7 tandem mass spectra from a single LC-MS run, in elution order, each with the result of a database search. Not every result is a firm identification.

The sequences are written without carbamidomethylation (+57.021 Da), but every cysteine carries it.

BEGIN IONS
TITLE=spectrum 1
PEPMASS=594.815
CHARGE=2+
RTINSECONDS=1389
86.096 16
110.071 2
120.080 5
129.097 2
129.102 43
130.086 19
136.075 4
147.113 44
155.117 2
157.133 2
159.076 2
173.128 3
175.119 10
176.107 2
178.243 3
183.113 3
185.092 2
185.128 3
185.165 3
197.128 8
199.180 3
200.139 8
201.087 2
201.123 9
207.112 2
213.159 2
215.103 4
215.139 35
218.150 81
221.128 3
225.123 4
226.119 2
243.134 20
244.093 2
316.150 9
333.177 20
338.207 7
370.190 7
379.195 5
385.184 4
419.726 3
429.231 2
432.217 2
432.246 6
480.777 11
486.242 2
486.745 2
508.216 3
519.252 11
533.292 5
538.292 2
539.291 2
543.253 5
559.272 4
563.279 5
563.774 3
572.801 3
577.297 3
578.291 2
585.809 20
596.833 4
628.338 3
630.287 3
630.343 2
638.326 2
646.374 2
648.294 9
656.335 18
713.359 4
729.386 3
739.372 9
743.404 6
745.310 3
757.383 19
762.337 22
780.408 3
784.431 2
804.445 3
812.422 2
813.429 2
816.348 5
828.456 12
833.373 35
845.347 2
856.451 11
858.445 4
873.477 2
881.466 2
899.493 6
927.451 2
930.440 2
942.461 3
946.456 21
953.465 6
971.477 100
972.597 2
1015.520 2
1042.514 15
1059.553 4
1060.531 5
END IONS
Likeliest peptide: [+42.0106]-ADRGTITVDAK (80%)
Fragment matches: 86.096: L/I immonium; 129.102: y1-H2O+; 130.086: y1-NH3+; 147.113: y1+; 159.076: internal GT; 197.128: internal TI-H2O; 200.139: y2-H2O+; 201.087: a2+; 201.123: y2-NH3+; 215.103: internal VD; 215.139: internal TI; 218.150: y2+; 316.150: y3-NH3+; 333.177: y3+; 370.190: b7-H2O++; 379.195: b7++; 385.184: b3+; 419.726: b8-H2O++; 429.231: internal ITVD; 432.246: y4+; 480.777: y9++; 486.242: b9++; 486.745: b9++ iso1; 533.292: y5+; 538.292: y10++; 543.253: b5+; 585.809: prec-H2O++; 628.338: a6+; 638.326: b6-H2O+; 646.374: y6+; 656.335: b6+; 729.386: a7+; 739.372: b7-H2O+; 757.383: b7+; 804.445: y8+; 828.456: a8+; 856.451: b8+; 953.465: b9-H2O+; 971.477: b9+; 1042.514: b10+

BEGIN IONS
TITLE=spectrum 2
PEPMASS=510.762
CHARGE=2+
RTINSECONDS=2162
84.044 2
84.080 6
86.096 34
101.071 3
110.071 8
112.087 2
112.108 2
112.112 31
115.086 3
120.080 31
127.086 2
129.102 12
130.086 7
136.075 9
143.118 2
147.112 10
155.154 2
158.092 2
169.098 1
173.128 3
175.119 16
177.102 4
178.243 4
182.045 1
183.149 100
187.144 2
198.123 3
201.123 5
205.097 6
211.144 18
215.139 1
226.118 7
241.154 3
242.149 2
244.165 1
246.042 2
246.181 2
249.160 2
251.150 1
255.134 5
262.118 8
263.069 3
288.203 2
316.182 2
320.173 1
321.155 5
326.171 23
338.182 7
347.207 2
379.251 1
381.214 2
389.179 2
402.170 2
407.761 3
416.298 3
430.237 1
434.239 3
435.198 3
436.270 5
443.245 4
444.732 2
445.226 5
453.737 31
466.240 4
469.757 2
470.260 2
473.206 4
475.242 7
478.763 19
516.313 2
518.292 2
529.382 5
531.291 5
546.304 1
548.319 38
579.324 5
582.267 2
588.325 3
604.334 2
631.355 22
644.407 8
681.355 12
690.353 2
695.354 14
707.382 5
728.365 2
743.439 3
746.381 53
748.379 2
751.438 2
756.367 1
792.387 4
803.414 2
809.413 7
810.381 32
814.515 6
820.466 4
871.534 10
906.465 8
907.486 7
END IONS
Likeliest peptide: [+26.0157]-ALDM[+15.9949]PLYR (85%)
Residues whose order the peaks leave open: A1-L2, P5-L6
Fragment matches: 86.096: L/I immonium; 112.087: R-NH3 immonium; 136.075: Y immonium; 158.092: y1-NH3+; 175.119: y1+; 183.149: a2+; 211.144: b2+; 320.173: y2-H2O+; 321.155: y2-NH3+; 326.171: b3+; 338.182: y2+; 434.239: y3-NH3+; 473.206: b4+; 478.763: prec-CH4SO++; 531.291: y4-NH3+; 548.319: y4+; 631.355: y5-CH4SO+; 695.354: y5+; 746.381: y6-CH4SO+; 810.381: y6+

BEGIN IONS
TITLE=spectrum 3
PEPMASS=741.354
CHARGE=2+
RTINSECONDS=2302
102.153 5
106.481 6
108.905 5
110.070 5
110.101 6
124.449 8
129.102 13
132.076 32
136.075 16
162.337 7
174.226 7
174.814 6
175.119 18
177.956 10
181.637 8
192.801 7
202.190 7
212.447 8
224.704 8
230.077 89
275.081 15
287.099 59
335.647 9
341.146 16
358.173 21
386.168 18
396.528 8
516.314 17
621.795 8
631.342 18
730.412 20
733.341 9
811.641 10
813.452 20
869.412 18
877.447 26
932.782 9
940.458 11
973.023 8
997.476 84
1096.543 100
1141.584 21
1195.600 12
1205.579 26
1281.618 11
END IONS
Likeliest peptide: NDGVVGAYW[+31.9898]EIAR (85%)
Molecular formula: C65H96N18O22
Residues whose order the peaks leave open: N1-D2, Y8-A12
Fragment matches: 136.075: Y immonium; 175.119: y1+; 230.077: b2+; 287.099: b3+; 358.173: a4+; 386.168: b4+; 869.412: y6+; 940.458: y7+; 997.476: y8+; 1096.543: y9+; 1195.600: y10+

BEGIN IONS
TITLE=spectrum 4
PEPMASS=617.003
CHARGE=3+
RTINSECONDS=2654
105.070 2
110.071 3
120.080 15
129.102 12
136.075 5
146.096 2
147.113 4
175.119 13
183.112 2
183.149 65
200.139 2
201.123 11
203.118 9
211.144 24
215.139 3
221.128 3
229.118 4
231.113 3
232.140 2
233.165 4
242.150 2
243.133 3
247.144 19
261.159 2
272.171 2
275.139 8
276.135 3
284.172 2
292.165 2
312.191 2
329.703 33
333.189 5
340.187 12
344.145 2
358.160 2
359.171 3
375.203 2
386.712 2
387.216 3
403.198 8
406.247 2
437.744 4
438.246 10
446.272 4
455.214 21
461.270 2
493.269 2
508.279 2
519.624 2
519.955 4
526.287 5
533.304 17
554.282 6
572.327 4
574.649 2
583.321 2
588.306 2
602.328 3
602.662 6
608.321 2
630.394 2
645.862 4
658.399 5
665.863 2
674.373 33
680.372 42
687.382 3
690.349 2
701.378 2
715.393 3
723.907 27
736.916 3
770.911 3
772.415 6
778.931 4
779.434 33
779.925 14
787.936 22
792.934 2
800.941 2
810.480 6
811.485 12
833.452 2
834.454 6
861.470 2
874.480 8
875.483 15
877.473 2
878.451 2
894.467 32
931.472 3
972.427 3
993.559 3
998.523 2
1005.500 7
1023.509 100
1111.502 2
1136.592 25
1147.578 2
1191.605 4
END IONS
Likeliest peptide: [+26.0157]-TFQVGFKLEDVRVER (70%)
Fragment matches: 120.080: F immonium; 175.119: y1+; 247.144: a2+; 275.139: b2+; 329.703: y5++; 344.145: internal EDV; 358.160: internal LED; 375.203: a3+; 387.216: y6++; 403.198: b3+; 446.272: internal GFKL; 508.279: y8++; 572.327: y9++; 574.649: y14+++; 645.862: y10++; 658.399: y5+; 665.863: y11-NH3++; 674.373: y11++; 715.393: y12-NH3++; 723.907: y12++; 778.931: y13-H2O++; 787.936: y13++; 834.454: b7+; 861.470: y14++; 998.523: y8-NH3+; 1191.605: b10+

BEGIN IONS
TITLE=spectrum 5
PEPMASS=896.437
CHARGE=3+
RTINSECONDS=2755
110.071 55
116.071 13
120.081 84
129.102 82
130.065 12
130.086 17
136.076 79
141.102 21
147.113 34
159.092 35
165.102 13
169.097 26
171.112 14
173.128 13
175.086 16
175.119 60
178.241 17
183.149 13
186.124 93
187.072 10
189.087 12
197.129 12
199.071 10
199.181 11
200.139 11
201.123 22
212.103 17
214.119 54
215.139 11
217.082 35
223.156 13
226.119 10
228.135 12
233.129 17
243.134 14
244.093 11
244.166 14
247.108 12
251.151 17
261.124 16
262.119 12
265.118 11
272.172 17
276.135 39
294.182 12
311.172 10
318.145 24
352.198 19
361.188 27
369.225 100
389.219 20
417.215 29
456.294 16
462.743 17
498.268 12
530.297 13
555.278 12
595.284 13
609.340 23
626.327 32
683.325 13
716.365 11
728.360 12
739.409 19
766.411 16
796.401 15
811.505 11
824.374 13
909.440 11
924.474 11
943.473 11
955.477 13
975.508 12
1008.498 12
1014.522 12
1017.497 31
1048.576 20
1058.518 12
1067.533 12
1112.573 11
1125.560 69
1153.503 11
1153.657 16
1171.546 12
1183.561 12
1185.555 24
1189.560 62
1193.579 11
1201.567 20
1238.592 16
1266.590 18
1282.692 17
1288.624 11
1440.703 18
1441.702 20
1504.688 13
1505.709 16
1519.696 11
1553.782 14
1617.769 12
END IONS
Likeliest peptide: NVFQYPYGVISEVPFDM[+15.9949]KGHWR via the M+2 peak (85%)
Molecular formula: C126H177N31O33S
Residues whose order the peaks leave open: N1-V2, Q4-Y5, P6-V9, S11-E12, P14-K18, G19-W21
Fragment matches: 110.071: H immonium; 120.081: F immonium; 136.076: Y immonium; 159.092: W immonium; 175.119: y1+; 186.124: a2+; 214.119: b2+; 318.145: internal PYG; 361.188: b3+; 417.215: internal PYGV; 530.297: internal PYGVI; 555.278: y4+; 595.284: y9++; 766.411: y6-CH4SO+; 1008.498: y17-H2O++; 1017.497: y17++; 1125.560: y9-CH4SO+; 1171.546: y9-H2O+; 1189.560: y9+; 1288.624: y10+; 1440.703: y12-CH4SO+; 1441.702: y12-CH4SO+ iso1; 1504.688: y12+; 1553.782: y13-CH4SO+; 1617.769: y13+

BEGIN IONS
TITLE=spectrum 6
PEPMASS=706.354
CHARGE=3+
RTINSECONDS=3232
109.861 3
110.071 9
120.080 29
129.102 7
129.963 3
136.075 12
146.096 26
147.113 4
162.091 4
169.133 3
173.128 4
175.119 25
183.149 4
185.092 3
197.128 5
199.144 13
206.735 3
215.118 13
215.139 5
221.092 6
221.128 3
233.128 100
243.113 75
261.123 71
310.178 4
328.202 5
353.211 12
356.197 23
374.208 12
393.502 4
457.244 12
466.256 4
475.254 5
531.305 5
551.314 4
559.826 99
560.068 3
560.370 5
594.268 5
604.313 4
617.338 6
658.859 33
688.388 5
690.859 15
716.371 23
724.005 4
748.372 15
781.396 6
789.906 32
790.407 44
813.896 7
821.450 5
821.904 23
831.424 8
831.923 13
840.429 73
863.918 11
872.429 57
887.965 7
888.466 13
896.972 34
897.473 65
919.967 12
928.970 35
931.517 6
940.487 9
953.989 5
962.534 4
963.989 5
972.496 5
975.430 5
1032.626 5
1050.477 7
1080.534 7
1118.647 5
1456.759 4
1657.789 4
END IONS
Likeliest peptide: [+26.0157]-FSLTFDM[+15.9949]DGLKDLFNRR (90%)
Residues whose order the peaks leave open: G9-D12, L13-R16
Fragment matches: 120.080: F immonium; 146.096: a1+; 175.119: y1+; 197.128: internal LT-H2O; 215.139: internal LT; 233.128: a2+; 243.113: b2-H2O+; 261.123: b2+; 353.211: y5++; 356.197: b3-H2O+; 374.208: b3+; 457.244: b4-H2O+; 466.256: y7-NH3++; 475.254: b4+; 531.305: internal LFNR; 551.314: y9-NH3++; 559.826: y9++; 604.313: b5-H2O+; 617.338: y10++; 658.859: y11-CH4SO++; 688.388: y5-NH3+; 690.859: y11++; 716.371: y12-CH4SO++; 748.372: y12++; 789.906: y13-CH4SO++; 790.407: y13-CH4SO++ iso1; 821.904: y13++; 840.429: y14-CH4SO++; 863.918: y14-NH3++; 872.429: y14++; 896.972: y15-CH4SO++; 897.473: y15-CH4SO++ iso1; 919.967: y15-H2O++; 928.970: y15++; 931.517: y7-NH3+; 940.487: y16-CH4SO++; 972.496: y16++; 1118.647: y9+

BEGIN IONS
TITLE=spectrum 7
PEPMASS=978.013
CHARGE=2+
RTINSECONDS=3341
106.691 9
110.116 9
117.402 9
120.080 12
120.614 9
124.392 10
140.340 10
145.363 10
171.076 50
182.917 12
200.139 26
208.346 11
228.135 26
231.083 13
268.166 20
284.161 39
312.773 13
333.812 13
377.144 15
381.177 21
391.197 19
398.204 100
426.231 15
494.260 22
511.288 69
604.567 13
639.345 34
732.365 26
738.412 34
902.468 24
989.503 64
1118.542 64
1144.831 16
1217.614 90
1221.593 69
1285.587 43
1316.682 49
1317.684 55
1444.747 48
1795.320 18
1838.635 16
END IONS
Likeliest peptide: [+26.0157]-SGINLQVVESAVQNEVSR (75%)
Fragment matches: 171.076: b2+; 200.139: internal IN-CO; 228.135: internal IN; 284.161: b3+; 381.177: b4-NH3+; 398.204: b4+; 494.260: b5-NH3+; 511.288: b5+; 639.345: b6+; 732.365: y6+; 738.412: b7+; 902.468: y8+; 989.503: y9+; 1118.542: y10+; 1217.614: y11+; 1316.682: y12+; 1317.684: y12+ iso1; 1444.747: y13+

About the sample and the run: The sample is from Prevotella intermedia ATCC 25611 = DSM 20706. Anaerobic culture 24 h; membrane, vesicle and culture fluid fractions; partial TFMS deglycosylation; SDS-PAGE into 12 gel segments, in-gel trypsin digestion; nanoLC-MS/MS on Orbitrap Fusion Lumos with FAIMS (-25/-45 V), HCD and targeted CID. Sample details: strain: ATCC 25611; medium: brain-heart infusion and tryptic soy broth with hemin, vitamin K and cysteine; time: 24 h growth. Proteins were proteolysed with trypsin. The mass spectrometer used for acquisition was Orbitrap Fusion Lumos.